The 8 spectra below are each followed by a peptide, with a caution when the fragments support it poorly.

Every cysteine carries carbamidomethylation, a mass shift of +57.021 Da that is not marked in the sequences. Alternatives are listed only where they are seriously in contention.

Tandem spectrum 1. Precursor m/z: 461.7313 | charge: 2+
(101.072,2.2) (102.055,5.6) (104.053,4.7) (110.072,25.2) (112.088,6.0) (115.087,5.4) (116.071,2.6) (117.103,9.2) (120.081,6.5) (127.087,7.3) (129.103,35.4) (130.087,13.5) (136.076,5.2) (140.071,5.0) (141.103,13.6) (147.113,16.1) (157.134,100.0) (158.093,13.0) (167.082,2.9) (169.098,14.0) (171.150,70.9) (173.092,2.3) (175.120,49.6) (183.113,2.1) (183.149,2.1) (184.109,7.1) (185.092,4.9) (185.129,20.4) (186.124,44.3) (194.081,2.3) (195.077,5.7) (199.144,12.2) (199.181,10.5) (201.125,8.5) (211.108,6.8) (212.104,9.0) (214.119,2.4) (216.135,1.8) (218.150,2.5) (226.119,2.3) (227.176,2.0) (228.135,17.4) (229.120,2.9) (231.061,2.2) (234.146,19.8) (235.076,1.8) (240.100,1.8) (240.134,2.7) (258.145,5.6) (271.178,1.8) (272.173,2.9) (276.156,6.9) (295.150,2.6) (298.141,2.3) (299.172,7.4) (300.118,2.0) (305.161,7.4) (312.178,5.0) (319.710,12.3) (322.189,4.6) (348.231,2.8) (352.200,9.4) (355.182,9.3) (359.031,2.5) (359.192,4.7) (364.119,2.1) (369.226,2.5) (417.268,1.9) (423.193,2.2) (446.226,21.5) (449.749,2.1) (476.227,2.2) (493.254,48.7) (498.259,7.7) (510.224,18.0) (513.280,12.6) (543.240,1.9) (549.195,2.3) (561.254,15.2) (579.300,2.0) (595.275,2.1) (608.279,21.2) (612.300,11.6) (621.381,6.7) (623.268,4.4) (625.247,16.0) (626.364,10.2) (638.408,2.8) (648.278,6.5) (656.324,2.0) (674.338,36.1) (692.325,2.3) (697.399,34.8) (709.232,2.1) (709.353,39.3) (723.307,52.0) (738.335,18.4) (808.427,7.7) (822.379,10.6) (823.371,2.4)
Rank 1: AILDSM[+15.9949]EK, probability 99%
PTMs: oxidation on M6
Theoretical neutral mass: 921.4477 Da
Explained intensity: 30%
Explained peaks:
- y(1) +K, 147.113
- y(2) +E, 276.156
- y(3) +M[+15.9949], 423.193
- y(4) +S, 510.224
- y(5) +D, 625.247
- y(6) +L, 738.335
- b(2) +AI, 185.129
- y(1)-H2O, 129.103
- y(1)-NH3, 130.087
- y(2)-H2O, 258.145
- y(3)-CH4SO, 359.192
- y(4)-CH4SO, 446.226
- y(5)-CH4SO, 561.254
- y(6)-CH4SO, 674.338
- a(2), 157.134
- imm(E), 102.055
- imm(M), 104.053

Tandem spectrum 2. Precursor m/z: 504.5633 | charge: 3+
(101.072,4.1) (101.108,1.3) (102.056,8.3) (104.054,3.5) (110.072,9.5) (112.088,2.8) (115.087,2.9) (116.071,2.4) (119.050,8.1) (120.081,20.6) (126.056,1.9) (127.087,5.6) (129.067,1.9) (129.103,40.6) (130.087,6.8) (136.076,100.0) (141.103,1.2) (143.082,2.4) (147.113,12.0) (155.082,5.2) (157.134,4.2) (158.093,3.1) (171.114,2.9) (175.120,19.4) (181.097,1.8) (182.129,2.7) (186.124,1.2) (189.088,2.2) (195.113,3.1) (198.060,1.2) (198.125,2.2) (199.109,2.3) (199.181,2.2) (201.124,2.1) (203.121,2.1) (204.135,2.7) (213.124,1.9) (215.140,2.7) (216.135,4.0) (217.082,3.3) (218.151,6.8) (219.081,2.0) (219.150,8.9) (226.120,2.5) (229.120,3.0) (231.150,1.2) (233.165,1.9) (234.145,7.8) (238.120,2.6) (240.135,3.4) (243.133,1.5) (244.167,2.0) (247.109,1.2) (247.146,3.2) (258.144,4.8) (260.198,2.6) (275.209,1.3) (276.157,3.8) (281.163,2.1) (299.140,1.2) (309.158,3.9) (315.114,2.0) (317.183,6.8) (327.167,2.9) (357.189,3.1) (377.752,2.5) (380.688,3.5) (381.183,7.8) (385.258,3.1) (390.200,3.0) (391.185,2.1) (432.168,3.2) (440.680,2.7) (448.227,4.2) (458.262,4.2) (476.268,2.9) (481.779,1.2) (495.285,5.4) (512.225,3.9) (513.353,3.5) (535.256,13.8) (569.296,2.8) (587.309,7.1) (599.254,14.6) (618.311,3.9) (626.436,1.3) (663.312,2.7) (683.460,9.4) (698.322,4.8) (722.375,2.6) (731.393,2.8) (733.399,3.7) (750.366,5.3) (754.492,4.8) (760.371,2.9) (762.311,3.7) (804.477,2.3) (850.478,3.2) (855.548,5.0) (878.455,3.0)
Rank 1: KSELEYYSMM[+15.9949]SK, probability 90%; alternatively KSELEYYSM[+15.9949]MSK, probability 5%
PTMs: oxidation on M10
Theoretical neutral mass: 1510.6684 Da
Explained intensity: 50%
Explained peaks (first sequence):
- y(1) +K, 147.113
- y(2) +S, 234.145
- y(3) +M[+15.9949], 381.183
- y(4) +M, 512.225
- y(5) +S, 599.254
- y(6) +Y, 762.311
- b(2) +KS, 216.135
- b(4) +EL, 458.262
- b(5) +E, 587.309
- b(6) +Y, 750.366
- y(1)-H2O, 129.103
- y(1)-NH3, 130.087
- y(4)-CH4SO, 448.227
- y(5)-CH4SO, 535.256
- y(6)-CH4SO, 698.322
- b(2)-H2O, 198.125
- b(2)-NH3, 199.109
- b(3)-H2O, 327.167
- b(5)-H2O, 569.296
- a(1), 101.108
- a(3), 317.183
- a(6), 722.375
- imm(E), 102.056
- imm(M), 104.054
- imm(Y), 136.076

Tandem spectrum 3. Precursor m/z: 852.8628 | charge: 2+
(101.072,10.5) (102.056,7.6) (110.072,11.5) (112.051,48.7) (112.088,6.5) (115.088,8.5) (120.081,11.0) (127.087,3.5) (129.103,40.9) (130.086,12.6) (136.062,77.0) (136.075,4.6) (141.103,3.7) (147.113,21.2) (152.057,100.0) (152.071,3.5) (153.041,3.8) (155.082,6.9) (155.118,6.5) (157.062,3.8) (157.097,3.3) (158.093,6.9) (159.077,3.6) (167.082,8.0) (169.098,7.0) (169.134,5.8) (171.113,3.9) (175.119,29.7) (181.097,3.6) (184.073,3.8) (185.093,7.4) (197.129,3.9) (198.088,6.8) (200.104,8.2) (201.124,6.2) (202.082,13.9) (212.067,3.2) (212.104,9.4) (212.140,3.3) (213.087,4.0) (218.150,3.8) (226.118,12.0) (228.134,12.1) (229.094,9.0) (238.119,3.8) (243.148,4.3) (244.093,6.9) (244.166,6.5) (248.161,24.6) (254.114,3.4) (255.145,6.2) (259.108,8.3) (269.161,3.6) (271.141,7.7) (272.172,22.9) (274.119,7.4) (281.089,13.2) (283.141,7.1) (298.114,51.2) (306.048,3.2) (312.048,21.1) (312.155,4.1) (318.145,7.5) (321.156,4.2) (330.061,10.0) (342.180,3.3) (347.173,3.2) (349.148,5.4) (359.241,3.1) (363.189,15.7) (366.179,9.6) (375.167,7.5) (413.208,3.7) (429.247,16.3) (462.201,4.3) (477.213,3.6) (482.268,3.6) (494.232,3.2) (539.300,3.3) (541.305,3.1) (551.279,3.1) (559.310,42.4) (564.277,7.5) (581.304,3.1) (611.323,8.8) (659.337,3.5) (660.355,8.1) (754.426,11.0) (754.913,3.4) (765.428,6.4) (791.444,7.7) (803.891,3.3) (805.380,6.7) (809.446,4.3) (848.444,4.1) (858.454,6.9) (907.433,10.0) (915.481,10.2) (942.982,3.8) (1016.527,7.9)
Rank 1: NNS[+79.9663]ISTTPITS[+79.9663]PNAK, probability 45%; alternatively NNSIS[+79.9663]TTPITS[+79.9663]PNAK, probability 20%; alternatively NNS[+79.9663]ISTTPIT[+79.9663]SPNAK, probability 5%
Explained peaks (first sequence):
- y(1) +K, 147.113
- y(2) +A, 218.150
- y(4) +PN, 429.247
- y(8), 907.433
- b(2) +NN, 229.094
- y(1)-H2O, 129.103
- y(1)-NH3, 130.086
- y(2)-NH3, 201.124
- y(8)-H3PO4, 809.446
- b(2)-NH3, 212.067
- b(3)-H3PO4, 298.114

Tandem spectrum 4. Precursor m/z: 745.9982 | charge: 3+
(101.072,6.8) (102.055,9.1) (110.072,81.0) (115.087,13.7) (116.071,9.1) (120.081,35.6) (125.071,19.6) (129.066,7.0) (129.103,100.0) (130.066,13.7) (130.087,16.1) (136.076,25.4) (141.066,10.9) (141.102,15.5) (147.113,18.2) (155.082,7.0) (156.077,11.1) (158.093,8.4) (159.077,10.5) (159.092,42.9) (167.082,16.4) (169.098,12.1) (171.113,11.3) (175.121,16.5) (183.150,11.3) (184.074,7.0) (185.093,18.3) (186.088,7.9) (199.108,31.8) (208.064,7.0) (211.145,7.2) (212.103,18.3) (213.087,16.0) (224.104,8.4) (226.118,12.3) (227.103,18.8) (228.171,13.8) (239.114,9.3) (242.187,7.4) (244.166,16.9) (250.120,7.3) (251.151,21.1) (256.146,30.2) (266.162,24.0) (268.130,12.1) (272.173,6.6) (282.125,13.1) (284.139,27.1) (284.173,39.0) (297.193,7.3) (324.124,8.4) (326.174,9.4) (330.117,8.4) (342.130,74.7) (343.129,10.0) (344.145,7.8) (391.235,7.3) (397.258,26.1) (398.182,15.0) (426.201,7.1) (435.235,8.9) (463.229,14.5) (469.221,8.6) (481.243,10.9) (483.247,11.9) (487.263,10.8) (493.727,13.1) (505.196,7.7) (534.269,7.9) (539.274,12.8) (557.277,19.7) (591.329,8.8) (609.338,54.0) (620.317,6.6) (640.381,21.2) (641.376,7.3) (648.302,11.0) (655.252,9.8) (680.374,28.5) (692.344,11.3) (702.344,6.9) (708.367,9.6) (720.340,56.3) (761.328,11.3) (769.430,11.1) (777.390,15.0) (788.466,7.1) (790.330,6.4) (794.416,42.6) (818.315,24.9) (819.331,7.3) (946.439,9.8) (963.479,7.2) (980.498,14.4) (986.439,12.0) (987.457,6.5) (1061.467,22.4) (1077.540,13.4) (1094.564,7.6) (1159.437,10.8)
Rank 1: KVS[+79.9663]MEYPEDPWNAPDLHK, probability 99%
PTMs: phosphorylation on S3
Theoretical neutral mass: 2234.9708 Da
Explained intensity: 53%
Explained peaks:
- y(1) +K, 147.113
- y(2) +H, 284.173
- y(3) +L, 397.258
- y(5) +PD, 609.338
- y(6) +A, 680.374
- y(7) +N, 794.416
- y(8) +W, 980.498
- y(9) +P, 1077.540
- y(9)^2, 539.274
- b(2) +KV, 228.171
- b(5) +S[+79.9663]ME, 655.252
- b(6) +Y, 818.315
- b(9) +PED, 1159.437
- y(1)-H2O, 129.103
- y(1)-NH3, 130.087
- y(2)-H2O, 266.162
- y(5)-H2O, 591.329
- y(7)-NH3, 777.390
- y(8)-NH3, 963.479
- b(2)-NH3, 211.145
- b(3)-H3PO4, 297.193
- b(5)-H3PO4, 557.277
- b(6)-H3PO4, 720.340
- b(8)-H3PO4, 946.439
- b(9)-H3PO4, 1061.467
- int(PDL), 326.174
- int(PED), 342.130
- int(PWN), 398.182
- int(PDLH), 463.229
- int(PWNA), 469.221
- int(YPED), 505.196
- imm(E), 102.055
- imm(H), 110.072
- imm(Y), 136.076
- imm(W), 159.092

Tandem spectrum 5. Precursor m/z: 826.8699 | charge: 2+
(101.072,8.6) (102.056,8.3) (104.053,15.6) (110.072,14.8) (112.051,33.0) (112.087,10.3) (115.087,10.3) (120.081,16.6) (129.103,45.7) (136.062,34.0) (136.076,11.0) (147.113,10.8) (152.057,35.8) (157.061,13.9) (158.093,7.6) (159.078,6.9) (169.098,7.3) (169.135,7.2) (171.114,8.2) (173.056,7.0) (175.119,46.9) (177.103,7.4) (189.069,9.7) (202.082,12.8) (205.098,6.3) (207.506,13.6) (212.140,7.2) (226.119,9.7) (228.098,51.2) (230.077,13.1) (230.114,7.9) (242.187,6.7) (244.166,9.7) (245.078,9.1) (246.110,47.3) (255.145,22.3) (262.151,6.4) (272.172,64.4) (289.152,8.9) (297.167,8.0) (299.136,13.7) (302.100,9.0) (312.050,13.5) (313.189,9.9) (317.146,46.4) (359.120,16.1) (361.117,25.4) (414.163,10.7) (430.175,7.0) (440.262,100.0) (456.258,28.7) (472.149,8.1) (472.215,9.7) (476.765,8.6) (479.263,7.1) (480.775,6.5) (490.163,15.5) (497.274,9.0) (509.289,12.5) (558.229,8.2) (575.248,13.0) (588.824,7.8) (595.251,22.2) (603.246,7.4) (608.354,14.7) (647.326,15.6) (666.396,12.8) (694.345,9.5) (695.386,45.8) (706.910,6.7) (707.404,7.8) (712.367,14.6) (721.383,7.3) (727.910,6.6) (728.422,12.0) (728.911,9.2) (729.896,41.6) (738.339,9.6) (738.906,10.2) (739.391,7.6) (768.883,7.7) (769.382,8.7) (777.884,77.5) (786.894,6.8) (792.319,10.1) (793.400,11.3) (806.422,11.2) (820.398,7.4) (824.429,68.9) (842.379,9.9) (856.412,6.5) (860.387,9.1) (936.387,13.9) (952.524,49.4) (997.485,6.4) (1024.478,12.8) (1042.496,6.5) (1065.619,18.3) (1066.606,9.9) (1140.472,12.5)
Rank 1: MGGDELKESVS[+79.9663]PAPR, probability 95%
PTMs: phosphorylation on S11
Theoretical neutral mass: 1651.7277 Da
Explained intensity: 43%
Explained peaks:
- y(1) +R, 175.119
- y(2) +P, 272.172
- y(4) +PA, 440.262
- b(2) +MG, 189.069
- b(4) +GD, 361.117
- b(5) +E, 490.163
- b(6) +L, 603.246
- b(8) +KE, 860.387
- y(1)-NH3, 158.093
- y(2)-NH3, 255.145
- y(5)-H3PO4, 509.289
- y(6)-H3PO4, 608.354
- y(7)-H3PO4, 695.386
- y(8)-H3PO4, 824.429
- y(9)-H3PO4, 952.524
- y(9)-H3PO4^2, 476.765
- y(10)-H3PO4, 1065.619
- y(14)-H3PO4^2, 712.367
- b(5)-H2O, 472.149
- b(8)-H2O, 842.379
- a(6), 575.248
- prec-H3PO4^2, 777.884
- int(GGD), 230.077
- int(GDE), 302.100
- int(GGDE), 359.120
- imm(E), 102.056
- imm(M), 104.053
- imm(R-NH3), 112.087

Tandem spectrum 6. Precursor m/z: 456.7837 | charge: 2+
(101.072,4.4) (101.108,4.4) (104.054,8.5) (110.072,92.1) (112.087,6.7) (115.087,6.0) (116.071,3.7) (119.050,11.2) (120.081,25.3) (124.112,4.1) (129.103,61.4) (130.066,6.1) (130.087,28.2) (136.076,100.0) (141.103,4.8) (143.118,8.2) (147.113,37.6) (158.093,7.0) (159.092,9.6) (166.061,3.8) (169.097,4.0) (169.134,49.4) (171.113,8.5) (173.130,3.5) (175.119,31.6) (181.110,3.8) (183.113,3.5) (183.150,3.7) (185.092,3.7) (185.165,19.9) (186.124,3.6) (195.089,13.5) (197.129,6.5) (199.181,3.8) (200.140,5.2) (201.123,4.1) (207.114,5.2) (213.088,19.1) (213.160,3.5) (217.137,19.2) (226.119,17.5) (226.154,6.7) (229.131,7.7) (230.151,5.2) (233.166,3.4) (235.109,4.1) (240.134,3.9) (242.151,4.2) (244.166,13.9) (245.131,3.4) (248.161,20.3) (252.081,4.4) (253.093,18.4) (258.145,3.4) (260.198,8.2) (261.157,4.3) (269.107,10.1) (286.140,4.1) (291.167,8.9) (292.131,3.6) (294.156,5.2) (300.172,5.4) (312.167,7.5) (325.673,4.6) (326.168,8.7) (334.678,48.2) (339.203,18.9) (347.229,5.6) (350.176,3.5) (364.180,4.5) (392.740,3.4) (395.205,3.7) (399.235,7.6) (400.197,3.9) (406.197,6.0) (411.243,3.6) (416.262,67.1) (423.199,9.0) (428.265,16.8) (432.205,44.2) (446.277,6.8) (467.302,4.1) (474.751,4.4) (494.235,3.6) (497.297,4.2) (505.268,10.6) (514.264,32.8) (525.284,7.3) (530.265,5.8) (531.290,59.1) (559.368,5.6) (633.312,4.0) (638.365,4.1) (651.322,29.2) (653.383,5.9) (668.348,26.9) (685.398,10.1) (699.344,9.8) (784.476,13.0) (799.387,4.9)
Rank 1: KPQLWLK, probability 90%
PTMs: none
Theoretical neutral mass: 911.5593 Da
Explained intensity: 16%
Explained peaks:
- y(1) +K, 147.113
- y(2) +L, 260.198
- y(3) +W, 446.277
- y(4) +L, 559.368
- y(6) +PQ, 784.476
- y(6)^2, 392.740
- b(2) +KP, 226.154
- b(4) +QL, 467.302
- b(5) +W, 653.383
- y(1)-H2O, 129.103
- y(1)-NH3, 130.087
- y(3)-H2O, 428.265
- a(1), 101.108
- imm(Q), 101.072
- imm(W), 159.092

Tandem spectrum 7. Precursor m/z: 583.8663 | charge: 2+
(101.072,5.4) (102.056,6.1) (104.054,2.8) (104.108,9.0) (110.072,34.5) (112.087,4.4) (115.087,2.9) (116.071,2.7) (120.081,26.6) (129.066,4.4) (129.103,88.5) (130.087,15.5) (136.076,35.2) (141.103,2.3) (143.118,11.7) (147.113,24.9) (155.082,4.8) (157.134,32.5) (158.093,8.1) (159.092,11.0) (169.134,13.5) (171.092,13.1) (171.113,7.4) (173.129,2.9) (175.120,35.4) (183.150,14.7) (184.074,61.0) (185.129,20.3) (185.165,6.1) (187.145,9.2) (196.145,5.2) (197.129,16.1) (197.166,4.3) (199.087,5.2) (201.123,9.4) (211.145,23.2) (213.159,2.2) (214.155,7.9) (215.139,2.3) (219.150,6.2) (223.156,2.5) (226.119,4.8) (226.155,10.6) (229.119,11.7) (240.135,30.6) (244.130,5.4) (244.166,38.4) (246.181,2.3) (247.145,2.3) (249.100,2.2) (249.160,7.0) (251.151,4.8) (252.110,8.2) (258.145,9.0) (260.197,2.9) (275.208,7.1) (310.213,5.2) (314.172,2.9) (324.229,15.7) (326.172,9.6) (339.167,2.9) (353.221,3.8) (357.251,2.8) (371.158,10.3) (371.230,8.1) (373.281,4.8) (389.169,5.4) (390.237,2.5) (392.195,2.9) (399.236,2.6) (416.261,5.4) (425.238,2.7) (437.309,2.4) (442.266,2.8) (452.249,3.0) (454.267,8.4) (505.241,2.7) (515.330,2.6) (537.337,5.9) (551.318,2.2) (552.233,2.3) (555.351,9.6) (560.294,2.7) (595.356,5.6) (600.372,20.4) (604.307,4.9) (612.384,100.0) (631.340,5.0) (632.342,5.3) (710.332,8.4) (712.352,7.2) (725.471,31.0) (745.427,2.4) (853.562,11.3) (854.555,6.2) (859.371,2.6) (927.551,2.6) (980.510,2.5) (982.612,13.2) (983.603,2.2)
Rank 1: ALEKLPVLGAR, probability 99%
PTMs: none
Theoretical neutral mass: 1165.7183 Da
Explained intensity: 29%
Explained peaks:
- y(1) +R, 175.120
- y(4) +LGA, 416.261
- y(5) +V, 515.330
- y(6) +P, 612.384
- y(7) +L, 725.471
- y(8) +K, 853.562
- y(9) +E, 982.612
- b(2) +AL, 185.129
- b(3) +E, 314.172
- b(4) +K, 442.266
- b(5) +L, 555.351
- y(1)-NH3, 158.093
- y(4)-NH3, 399.236
- y(6)-NH3, 595.356
- b(4)-NH3, 425.238
- b(5)-H2O, 537.337
- a(2), 157.134
- int(LPV), 310.213
- int(LEK-H2O), 353.221
- int(LEK), 371.230
- imm(E), 102.056
- imm(R-NH3), 112.087

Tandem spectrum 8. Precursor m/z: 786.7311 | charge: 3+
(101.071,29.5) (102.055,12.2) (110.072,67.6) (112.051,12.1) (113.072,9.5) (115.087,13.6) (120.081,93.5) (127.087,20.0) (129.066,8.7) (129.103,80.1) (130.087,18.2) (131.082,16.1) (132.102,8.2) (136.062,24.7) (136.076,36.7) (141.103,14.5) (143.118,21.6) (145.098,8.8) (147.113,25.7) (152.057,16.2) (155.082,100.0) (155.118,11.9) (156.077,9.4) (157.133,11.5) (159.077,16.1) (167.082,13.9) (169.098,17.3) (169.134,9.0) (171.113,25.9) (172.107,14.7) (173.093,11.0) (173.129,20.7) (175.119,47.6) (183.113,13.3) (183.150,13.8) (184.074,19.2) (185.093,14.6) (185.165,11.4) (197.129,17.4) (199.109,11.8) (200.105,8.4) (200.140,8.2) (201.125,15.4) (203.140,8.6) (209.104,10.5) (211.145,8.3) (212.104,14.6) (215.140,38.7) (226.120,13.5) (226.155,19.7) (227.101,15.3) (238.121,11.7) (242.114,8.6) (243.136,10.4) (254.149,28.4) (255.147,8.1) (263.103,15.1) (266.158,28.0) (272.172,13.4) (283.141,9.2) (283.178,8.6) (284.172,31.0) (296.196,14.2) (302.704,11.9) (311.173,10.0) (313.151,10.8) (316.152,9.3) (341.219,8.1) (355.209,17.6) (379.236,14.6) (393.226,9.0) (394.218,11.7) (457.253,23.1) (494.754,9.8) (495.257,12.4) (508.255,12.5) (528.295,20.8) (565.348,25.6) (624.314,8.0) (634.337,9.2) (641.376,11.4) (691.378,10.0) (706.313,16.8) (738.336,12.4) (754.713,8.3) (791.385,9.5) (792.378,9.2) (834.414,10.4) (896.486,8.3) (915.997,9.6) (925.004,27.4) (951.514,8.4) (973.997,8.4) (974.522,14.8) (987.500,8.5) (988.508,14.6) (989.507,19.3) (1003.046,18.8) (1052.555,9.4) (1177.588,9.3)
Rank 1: GTPGVGTTIRPTSGSSLGS[+79.9663]PLAHK, probability 60%; alternatively GTPGVGTTIRPTSGS[+79.9663]SLGSPLAHK, probability 5%; alternatively GTPGVGTTIRPTSGSS[+79.9663]LGSPLAHK, probability 5%; alternatively GTPGVGTTIRPTS[+79.9663]GSSLGSPLAHK, probability 5%
Explained peaks (first sequence):
- y(1) +K, 147.113
- y(2) +H, 284.172
- y(3) +A, 355.209
- y(5) +PL, 565.348
- y(5)^2, 283.178
- y(19)^2, 973.997
- b(2) +GT, 159.077
- b(4) +PG, 313.151
- y(1)-H2O, 129.103
- y(1)-NH3, 130.087
- y(18)-H3PO4^2, 896.486
- y(19)-H3PO4^2, 925.004
- y(21)-H3PO4^2, 1003.046
- b(3)-H2O, 238.121
- a(2), 131.082
- imm(H), 110.072

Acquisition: This one is from Neurospora crassa. Digest: trypsin. Instrument of acquisition: Q Exactive.